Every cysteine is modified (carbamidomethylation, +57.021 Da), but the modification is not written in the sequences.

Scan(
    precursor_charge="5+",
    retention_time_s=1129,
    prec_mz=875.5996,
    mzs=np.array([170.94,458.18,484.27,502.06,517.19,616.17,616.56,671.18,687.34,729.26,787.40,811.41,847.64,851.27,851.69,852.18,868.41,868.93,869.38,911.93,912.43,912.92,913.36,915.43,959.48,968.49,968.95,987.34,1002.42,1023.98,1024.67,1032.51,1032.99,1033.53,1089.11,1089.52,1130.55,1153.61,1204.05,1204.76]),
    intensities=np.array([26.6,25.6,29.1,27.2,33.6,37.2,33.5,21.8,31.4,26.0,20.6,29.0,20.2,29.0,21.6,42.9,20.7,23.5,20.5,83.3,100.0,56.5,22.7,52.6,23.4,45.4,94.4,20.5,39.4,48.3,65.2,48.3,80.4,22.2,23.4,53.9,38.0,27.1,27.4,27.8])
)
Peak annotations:
y4 484.27
y14++ 811.41
y15++ 868.93
y16++ 911.93
y17++ 968.49
y18++ 1032.51
y19++ 1089.52
y20++ 1153.61
y21++ 1204.05
b6 671.18
b8 915.43
b8++ 458.18
b9 1002.42
b9++ 502.06
b10 1130.55
b11++ 616.17
First choice: KGNENQDESQTSASSCDETEIQISNQEEAERQPLGHVTK
Confidence in the match: 90%
Other candidates: none
Modified residues: only the fixed ones
Elemental formula: C174H281N55O75S
Calculated mass: 4372.9586 Da
Explained intensity: 40%
Cleavages seen: 14 of 38
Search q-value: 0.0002
From protein: Nucleolar and spindle-associated protein 1 (NUSAP1, Q9BXS6)
Order taken from the database: K1-Q6, D7-E8, S12-E18, Q26-G35, H36-K39

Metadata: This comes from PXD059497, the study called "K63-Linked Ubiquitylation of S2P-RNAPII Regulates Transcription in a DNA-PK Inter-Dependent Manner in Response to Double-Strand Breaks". Sample source (organism): Homo sapiens. Sample conditions: strain: U2OS; material: cell lysate immunoprecipitate; treatment: neocarzinostatin; time: 2 h; antibody: S2P-RNAPII; extract: immunoprecipitation, on-bead digestion. Protein cleavage by trypsin. Acquired on Orbitrap Fusion Lumos with HCD. Fragments were measured at unit resolution, so match them within 0.5 m/z.